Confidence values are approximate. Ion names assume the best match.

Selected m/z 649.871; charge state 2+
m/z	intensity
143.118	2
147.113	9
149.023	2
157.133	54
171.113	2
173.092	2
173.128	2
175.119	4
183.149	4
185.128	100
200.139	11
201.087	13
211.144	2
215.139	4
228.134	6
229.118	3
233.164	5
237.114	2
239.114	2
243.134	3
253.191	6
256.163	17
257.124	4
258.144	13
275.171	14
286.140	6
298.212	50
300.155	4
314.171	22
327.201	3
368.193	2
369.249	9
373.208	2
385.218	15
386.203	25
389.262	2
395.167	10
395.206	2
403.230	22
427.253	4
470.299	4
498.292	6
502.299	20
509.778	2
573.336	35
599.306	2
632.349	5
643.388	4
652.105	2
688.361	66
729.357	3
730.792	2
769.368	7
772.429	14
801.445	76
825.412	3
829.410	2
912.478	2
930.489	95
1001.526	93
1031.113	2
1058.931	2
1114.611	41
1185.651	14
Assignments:
m/z 147.11: y(1)
m/z 275.17: y(2)
m/z 403.23: y(3)
m/z 502.30: y(4)
m/z 573.34: y(5)
m/z 688.36: y(6)
m/z 801.45: y(7)
m/z 930.49: y(8)
m/z 1001.53: y(9)
m/z 1114.61: y(10)
m/z 1185.65: y(11)
m/z 185.13: b(2)
m/z 298.21: b(3)
m/z 369.25: b(4)
m/z 498.29: b(5)
m/z 258.14: y(2)-NH3
m/z 385.22: y(3)-H2O
m/z 386.20: y(3)-NH3
m/z 912.48: y(8)-H2O
m/z 157.13: a(2)
m/z 470.30: a(5)
m/z 143.12: int. AV-CO
m/z 171.11: int. AV
m/z 173.09: int. AE-CO
m/z 200.14: int. VQ-CO
m/z 201.09: int. AE
m/z 215.14: int. EL-CO
m/z 228.13: int. VQ
m/z 229.12: int. LD
m/z 243.13: int. EL
m/z 256.16: int. ALA
m/z 257.12: int. QQ
m/z 286.14: int. DAV
m/z 300.16: int. LDA
m/z 314.17: int. LAE
m/z 427.25: int. LAEL
ID: LALAELDAVQQK 0.99
PTMs: none; Formula: C57H99N15O19; Monoisotopic mass: 1297.7242 Da; Bond coverage: 11 of 11; Neutral mass: 1297.727 Da

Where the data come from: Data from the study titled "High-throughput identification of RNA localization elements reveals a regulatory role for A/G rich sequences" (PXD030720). Source organism: Mus musculus. Recorded for this sample: material: RNA pull-down eluate from differentiated neuronal cell lysate; extract: desthiobiotinylated RNA affinity purification. The protein sample was treated with trypsin for digestion. MS used: Q Exactive HF. The peak lists were processed by MaxQuant, which moves fragments of known charge to their 1+ m/z.